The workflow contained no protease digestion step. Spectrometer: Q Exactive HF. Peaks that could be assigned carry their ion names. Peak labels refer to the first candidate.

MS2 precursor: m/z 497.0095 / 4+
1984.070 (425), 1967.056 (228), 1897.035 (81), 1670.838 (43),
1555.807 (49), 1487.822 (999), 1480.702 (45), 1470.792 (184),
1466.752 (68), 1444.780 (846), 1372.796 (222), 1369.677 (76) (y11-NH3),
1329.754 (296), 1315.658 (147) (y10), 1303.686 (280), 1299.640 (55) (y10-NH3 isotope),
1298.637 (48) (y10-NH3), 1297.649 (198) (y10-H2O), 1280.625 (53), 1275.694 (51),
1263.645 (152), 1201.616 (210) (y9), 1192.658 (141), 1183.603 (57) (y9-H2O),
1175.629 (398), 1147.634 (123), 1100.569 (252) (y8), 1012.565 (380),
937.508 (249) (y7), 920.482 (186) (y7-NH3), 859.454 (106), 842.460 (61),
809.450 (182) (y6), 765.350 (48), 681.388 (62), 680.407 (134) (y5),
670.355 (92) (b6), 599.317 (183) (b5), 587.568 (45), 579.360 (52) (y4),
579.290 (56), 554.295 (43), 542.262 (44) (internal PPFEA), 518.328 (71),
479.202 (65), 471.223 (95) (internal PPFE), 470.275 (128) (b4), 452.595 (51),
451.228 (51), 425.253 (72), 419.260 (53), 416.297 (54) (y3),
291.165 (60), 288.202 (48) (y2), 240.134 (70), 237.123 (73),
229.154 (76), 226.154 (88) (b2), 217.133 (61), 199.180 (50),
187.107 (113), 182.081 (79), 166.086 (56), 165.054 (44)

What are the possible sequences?
KPPFEANTYQETYKRI
Conf.: 99%